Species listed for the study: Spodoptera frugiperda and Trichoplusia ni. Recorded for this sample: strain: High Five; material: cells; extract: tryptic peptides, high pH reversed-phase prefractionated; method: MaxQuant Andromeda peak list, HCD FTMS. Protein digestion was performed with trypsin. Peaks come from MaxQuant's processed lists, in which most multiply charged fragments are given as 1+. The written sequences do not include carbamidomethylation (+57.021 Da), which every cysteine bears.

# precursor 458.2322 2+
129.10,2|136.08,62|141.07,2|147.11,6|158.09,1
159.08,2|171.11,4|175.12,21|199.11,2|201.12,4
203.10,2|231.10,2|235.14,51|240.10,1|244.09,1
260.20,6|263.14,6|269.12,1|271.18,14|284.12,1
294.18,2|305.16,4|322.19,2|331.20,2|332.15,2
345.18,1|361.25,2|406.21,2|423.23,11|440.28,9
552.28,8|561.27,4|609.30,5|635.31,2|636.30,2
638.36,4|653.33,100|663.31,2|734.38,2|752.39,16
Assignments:
immonium Y 136.08
y1-17 158.09
y1 175.12
VT internal 201.12
TE-28 internal 203.10
TE internal 231.10
a2 235.14
b2 263.14
y2-17 305.16
y2 322.19
TET internal 332.15
y3-17 406.21
y3 423.23
y4 552.28
y5-18 635.31
y5-17 636.30
y5 653.33
y6-18 734.38
y6 752.39
Hits:
1) YVTETFR [99%]
Mods: none
Chemical formula: C42H62N10O13
Measured neutral mass: 914.450 Da